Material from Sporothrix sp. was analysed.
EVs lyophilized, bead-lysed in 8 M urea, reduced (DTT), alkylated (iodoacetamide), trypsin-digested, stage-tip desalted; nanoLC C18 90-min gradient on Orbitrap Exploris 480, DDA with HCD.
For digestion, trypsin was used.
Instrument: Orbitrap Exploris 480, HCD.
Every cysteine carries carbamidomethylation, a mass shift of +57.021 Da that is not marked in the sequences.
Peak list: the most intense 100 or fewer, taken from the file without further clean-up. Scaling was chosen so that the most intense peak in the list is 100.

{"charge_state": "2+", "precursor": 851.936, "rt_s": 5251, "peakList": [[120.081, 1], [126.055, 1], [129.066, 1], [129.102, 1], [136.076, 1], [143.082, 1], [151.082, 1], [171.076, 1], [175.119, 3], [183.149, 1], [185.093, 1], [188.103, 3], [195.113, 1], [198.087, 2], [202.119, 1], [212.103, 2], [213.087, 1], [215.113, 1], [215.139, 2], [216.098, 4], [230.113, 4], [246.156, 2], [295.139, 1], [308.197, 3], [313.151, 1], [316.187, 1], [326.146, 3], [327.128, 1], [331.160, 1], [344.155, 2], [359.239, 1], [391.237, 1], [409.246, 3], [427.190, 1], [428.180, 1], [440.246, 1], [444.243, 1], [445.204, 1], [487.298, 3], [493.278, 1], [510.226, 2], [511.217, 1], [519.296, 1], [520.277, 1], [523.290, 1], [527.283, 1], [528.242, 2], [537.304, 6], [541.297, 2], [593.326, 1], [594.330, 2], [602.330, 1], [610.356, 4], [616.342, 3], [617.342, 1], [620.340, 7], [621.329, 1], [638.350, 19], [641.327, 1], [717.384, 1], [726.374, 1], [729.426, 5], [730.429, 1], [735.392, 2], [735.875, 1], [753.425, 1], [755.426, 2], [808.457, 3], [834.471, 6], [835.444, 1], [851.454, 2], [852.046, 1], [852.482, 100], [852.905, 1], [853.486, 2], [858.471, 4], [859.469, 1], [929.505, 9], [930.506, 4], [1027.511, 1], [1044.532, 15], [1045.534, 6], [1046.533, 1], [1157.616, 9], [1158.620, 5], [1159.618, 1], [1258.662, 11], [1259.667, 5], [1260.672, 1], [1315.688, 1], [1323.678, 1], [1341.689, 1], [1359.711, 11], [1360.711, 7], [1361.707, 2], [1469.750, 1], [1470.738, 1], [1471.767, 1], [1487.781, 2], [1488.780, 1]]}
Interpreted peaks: [(175.119, "y1"), (246.156, "y2"), (359.239, "y3"), (487.298, "y4"), (616.342, "y5"), (729.426, "y6"), (858.471, "y7"), (929.505, "y8"), (1044.532, "y9"), (1157.616, "y10"), (1258.662, "y11"), (1359.711, "y12"), (1487.781, "y13"), (216.098, "b2"), (344.155, "b3"), (445.204, "b4"), (1027.511, "y9-NH3"), (1341.689, "y12-H2O"), (1469.750, "y13-H2O"), (1470.738, "y13-NH3"), (735.875, "y13-NH3²⁺"), (198.087, "b2-H2O"), (326.146, "b3-H2O"), (327.128, "b3-NH3"), (427.190, "b4-H2O"), (428.180, "b4-NH3"), (528.242, "b5-H2O"), (641.327, "b6-H2O"), (188.103, "a2"), (202.119, "internal TQ-CO"), (212.103, "internal TQ-H2O"), (215.139, "internal TL"), (230.113, "internal TQ"), (313.151, "internal TQT-H2O"), (316.187, "internal TTL"), (331.160, "internal TQT"), (444.243, "internal QTTL"), (617.342, "y5 isotope"), (730.429, "y6 isotope"), (859.469, "y7 isotope"), (930.506, "y8 isotope"), (1045.534, "y9 isotope"), (1046.533, "y9 2nd isotope"), (1158.620, "y10 isotope"), (1159.618, "y10 2nd isotope"), (1259.667, "y11 isotope"), (1260.672, "y11 2nd isotope"), (1360.711, "y12 isotope"), (1361.707, "y12 2nd isotope"), (1488.780, "y13 isotope")]
Best candidate: NTQTTLDAELEQIAR
Confidence: high
Could also be: none in contention
PTMs: none | Elemental formula: C70H119N21O28 | Theoretical neutral mass: 1701.8533 Da | Bonds covered: 13 of 14 | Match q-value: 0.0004